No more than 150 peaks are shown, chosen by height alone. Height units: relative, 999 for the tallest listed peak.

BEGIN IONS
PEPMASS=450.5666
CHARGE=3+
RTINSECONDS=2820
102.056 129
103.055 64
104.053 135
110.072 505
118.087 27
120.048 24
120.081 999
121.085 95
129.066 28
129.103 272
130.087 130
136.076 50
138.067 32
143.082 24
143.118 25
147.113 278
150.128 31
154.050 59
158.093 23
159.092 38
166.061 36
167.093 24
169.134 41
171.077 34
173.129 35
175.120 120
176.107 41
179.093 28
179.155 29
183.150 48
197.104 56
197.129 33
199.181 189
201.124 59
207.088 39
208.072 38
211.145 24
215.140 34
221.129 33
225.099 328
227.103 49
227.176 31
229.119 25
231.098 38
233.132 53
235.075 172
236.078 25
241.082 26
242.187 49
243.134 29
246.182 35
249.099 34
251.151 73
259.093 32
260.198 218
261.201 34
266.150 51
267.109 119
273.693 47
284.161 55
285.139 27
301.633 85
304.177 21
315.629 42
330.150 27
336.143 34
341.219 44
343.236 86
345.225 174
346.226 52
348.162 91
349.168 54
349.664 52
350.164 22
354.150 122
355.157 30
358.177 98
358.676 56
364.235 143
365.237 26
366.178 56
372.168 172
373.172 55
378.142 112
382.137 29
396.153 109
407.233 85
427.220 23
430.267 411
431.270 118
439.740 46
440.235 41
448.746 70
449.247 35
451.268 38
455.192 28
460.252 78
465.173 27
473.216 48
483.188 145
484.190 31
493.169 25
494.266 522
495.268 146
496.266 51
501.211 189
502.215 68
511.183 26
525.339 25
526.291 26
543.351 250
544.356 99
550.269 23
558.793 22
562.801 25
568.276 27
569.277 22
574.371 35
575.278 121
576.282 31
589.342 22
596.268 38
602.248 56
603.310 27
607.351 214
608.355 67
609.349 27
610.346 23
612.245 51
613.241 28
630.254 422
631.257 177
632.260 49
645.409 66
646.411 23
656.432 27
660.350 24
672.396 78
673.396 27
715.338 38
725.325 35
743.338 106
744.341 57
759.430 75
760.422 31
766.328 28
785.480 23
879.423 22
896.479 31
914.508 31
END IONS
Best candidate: FSHEEILSM(ox)LK
Estimated confidence: 99%
Mods: oxidation on M9
Theoretical neutral mass: 1348.6697 Da
Bonds covered: 8 of 10
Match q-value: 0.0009
Protein: Myosin-10 (MYH10, P35580)
Organism: Homo sapiens
Observed mass: 1348.678 Da
Specificity: one end was not made by the enzyme
Assignments: 147.113: y(1), 260.198: y(2), 407.233: y(3), 494.266: y(4), 607.351: y(5), 304.177: y(5)(2+), 372.168: b(3), 501.211: b(4), 630.254: b(5), 315.629: b(5)(2+), 743.338: b(6), 129.103: y(1)-H2O, 130.087: y(1)-NH3, 242.187: y(2)-H2O, 343.236: y(3)-CH4SO, 430.267: y(4)-CH4SO, 543.351: y(5)-CH4SO, 589.342: y(5)-H2O, 656.432: y(6)-CH4SO, 785.480: y(7)-CH4SO, 612.245: b(5)-H2O, 725.325: b(6)-H2O, 473.216: a(4), 173.129: int. LS-CO, 197.104: int. SH-CO, 199.181: int. IL-CO, 201.124: int. LS, 207.088: int. SH-H2O, 215.140: int. EI-CO, 225.099: int. SH, 227.176: int. IL, 231.098: int. EE-CO, 235.075: int. SM(ox), 241.082: int. EE-H2O, 243.134: int. EI, 249.099: int. HE-H2O, 259.093: int. EE, 267.109: int. HE, 330.150: int. LSM(ox)-H2O, 348.162: int. LSM(ox), 378.142: int. HEE-H2O, 396.153: int. HEE, 483.188: int. SHEE, 102.056: imm E, 104.053: imm M, 110.072: imm H, 120.081: imm F, 121.085: imm F+i, 236.078: int. SM(ox)+i, 261.201: y(2)+i, 373.172: b(3)+i, 431.270: y(4)-CH4SO+i, 484.190: int. SHEE+i, 495.268: y(4)+i, 502.215: b(4)+i, 544.356: y(5)-CH4SO+i, 608.355: y(5)+i, 631.257: b(5)+i, 632.260: b(5)+2i, 744.341: b(6)+i

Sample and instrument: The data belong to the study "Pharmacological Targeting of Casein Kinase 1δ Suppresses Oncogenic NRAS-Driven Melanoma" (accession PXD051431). Source organism: Homo sapiens. Experimental condition: strain: SK-MEL-103; material: cells; treatment: bait: FLAG-S-NRAS Q61R; extract: tandem affinity purification (anti-FLAG then S-protein). Digestion was done with trypsin. Precursors were fragmented using HCD; instrument: Q Exactive.